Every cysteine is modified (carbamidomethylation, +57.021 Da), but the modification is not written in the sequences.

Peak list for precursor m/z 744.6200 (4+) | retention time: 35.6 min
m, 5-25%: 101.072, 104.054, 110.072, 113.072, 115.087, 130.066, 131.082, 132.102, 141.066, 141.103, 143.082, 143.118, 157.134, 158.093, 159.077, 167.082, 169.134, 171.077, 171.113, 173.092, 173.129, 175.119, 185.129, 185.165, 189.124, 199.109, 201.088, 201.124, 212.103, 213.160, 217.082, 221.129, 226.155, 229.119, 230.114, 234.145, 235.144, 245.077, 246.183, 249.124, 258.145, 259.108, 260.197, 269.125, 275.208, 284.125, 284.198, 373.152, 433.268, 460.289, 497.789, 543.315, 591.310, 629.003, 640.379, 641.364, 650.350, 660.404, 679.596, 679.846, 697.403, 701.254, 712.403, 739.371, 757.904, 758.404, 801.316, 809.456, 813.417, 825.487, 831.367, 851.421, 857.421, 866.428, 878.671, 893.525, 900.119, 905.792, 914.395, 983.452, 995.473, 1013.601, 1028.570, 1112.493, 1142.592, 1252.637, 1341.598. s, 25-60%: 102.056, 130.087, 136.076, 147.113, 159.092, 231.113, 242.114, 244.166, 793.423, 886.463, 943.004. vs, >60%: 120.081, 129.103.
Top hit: ASTPN[+0.9840]GYDNGIIWATWKTRWYSMKK
Chance of being right: 85%
PTMs: deamidation on N5 | Theoretical neutral mass: 2974.4436 Da | Mass error: +2.4 ppm | From protein: Fibrinogen gamma chain (FGG, P02679) | Residues: 383-407 | Protein's organism: Homo sapiens | Order not fixed by the main ion series: A1-S2, P4-N5, G6-Y7, D8-I11, T15-M23
Interpreted peaks: y1-18 129.103, y1 147.113, immonium Y 136.076, y13^2 886.463, y14^2 943.004, y1-17 130.087, immonium W 159.092, b3-18 242.114, y12^2 793.423, y11^2+i 758.404, b2 159.077, immonium M 104.054, y22^4 679.846, y11^2 757.904, y13^3 591.310, b2-18 141.066, y18^2 1142.592, int(GII) 284.198, y14^3 629.003, a2 131.082, y2 275.208, y20^2 1252.637

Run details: The sample comes from Homo sapiens. The sample: material: blood plasma; clinical group: obesity; extract: undepleted plasma digest. The peptides result from digestion with trypsin. Fragmentation technique: HCD.